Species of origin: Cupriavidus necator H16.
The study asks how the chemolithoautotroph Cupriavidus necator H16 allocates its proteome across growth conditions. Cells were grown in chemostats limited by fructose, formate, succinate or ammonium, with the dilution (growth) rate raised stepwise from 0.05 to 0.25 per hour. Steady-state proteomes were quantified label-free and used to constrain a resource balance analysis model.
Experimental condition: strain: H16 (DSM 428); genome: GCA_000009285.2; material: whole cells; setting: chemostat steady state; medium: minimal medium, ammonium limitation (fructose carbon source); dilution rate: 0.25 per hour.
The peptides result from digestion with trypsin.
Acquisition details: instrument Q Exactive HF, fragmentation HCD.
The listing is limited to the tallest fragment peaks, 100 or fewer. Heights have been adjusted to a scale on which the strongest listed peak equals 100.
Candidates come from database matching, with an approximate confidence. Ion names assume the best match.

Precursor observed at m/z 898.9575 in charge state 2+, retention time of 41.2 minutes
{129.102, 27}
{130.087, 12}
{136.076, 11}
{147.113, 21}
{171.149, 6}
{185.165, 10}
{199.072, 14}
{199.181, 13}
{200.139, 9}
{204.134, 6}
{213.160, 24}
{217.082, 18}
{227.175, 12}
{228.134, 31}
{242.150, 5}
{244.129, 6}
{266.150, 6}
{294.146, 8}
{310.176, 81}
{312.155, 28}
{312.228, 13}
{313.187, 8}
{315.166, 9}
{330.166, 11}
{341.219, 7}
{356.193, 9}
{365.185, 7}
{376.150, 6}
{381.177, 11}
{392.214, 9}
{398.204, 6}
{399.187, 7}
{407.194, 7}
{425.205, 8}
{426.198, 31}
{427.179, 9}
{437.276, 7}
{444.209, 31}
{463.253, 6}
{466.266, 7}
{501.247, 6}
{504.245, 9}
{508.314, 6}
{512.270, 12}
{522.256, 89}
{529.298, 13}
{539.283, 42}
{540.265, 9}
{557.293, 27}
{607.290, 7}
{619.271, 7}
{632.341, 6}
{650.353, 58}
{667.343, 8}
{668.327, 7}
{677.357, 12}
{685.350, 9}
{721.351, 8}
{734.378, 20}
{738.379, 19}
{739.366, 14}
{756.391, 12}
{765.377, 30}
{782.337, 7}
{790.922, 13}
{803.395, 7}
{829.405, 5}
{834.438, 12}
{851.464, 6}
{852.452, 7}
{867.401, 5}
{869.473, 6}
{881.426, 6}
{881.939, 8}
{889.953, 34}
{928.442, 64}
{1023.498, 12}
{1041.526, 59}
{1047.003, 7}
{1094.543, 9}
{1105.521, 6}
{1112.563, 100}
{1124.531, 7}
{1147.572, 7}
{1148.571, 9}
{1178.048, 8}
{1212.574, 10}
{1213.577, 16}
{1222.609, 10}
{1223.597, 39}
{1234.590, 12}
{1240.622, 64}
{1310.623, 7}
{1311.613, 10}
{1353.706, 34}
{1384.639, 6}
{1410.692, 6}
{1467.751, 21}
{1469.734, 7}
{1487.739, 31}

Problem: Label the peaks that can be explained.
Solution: 147.113 = y1 +K, 310.176 = y2 +Y, 425.205 = y3 +D, 522.256 = y4 +P, 650.353 = y5 +K, 765.377 = y6 +D, 928.442 = y7 +Y, 1041.526 = y8 +L, 1112.563 = y9 +A, 1240.622 = y10 +Q, 1353.706 = y11 +L, 677.357 = y11^2, 1467.751 = y12 +N, 734.378 = y12^2, 790.922 = y13^2 +L, 834.438 = y14^2 +S, 217.082 = b2 +ES, 330.166 = b3 +L, 444.209 = b4 +N, 557.293 = b5 +L, 685.350 = b6 +Q, 756.391 = b7 +A, 869.473 = b8 +L, 1147.572 = b10 +YD, 1487.739 = b13 +KPD, 129.102 = y1-18, 130.087 = y1-17, 407.194 = y3-18, 504.245 = y4-18, 632.341 = y5-18, 1094.543 = y9-18, 1222.609 = y10-18, 1223.597 = y10-17, 199.072 = b2-18, 312.155 = b3-18, 426.198 = b4-18, 427.179 = b4-17, 539.283 = b5-18, 540.265 = b5-17, 667.343 = b6-18, 668.327 = b6-17, 738.379 = b7-18, 739.366 = b7-17, 851.464 = b8-18, 852.452 = b8-17, 1469.734 = b13-18, 529.298 = a5, 889.953 = p-18^2, 200.139 = internal-LN-28, 228.134 = internal-LN, 242.150 = internal-LQ, 244.129 = internal-DK, 313.187 = internal-LQA, 315.166 = internal-SLN, 341.219 = internal-LNL, 356.193 = internal-NLQ, 376.150 = internal-PDY, 136.076 = imm Y, 1148.571 = b10+i

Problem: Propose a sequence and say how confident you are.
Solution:
1) ESLNLQALYDKPDYK (99%)